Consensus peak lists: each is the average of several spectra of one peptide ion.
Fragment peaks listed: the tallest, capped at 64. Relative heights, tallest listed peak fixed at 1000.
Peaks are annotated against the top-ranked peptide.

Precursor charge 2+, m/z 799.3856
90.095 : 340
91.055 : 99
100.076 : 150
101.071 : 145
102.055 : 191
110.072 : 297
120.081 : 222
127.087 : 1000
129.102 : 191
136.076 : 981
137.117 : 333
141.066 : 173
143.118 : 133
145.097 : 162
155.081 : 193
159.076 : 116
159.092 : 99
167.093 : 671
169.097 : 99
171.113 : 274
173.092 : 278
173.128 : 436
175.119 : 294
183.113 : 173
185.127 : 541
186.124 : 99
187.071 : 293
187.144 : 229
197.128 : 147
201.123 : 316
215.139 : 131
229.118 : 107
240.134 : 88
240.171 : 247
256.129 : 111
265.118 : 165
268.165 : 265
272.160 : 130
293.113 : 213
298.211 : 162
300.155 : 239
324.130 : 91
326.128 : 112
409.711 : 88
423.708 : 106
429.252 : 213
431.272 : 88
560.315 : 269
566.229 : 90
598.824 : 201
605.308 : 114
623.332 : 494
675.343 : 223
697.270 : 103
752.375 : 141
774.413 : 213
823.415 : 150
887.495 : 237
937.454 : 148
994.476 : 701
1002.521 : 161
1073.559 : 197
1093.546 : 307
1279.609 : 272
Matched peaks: 173.092 b2 +AT, 155.081 b2-H2O, 268.165 b3-H2O, 145.097 a2, 102.055 immonium E, 110.072 immonium H
Matches:
  ATLGEVGNAEH[Acetyl]M[Oxidation]LR[Acetyl] (confidence 60%)

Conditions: The sample derives from Escherichia coli. Which fragmentation method? HCD.